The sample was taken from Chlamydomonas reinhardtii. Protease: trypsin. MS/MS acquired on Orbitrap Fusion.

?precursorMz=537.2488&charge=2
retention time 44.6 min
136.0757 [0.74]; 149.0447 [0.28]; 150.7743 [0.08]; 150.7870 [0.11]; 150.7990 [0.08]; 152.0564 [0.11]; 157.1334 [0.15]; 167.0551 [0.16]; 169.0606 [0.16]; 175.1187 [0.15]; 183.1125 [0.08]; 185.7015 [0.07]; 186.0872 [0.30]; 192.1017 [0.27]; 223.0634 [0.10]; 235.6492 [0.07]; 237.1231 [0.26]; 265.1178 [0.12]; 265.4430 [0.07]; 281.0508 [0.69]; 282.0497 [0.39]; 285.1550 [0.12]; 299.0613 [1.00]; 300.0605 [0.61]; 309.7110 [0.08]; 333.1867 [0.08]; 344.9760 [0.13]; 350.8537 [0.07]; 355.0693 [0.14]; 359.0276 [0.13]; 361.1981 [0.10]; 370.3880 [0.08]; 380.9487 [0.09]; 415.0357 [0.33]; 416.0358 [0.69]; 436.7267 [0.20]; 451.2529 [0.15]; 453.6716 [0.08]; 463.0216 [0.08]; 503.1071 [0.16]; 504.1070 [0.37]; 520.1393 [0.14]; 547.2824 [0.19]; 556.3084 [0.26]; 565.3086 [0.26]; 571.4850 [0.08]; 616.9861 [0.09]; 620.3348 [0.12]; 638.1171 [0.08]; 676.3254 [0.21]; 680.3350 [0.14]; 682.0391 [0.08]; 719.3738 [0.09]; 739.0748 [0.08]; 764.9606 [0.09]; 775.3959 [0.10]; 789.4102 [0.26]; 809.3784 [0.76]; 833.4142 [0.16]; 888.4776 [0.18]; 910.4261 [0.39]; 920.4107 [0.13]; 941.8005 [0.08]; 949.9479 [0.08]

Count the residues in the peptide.
Peptide length = 8 residues.

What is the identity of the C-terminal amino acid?
Arginine, symbol R.

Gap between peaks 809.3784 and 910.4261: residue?
Measured gap 101.0477 versus residue mass 101.0477: a match to threonine (T).

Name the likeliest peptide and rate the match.
YTEDNYLR, 99%

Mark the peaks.
175.1187 y1; 565.3086 y4; 680.3350 y5; 809.3784 y6; 910.4261 y7; 265.1178 b2; 237.1231 a2; 136.0757 immonium Y

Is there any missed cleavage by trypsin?
There are none.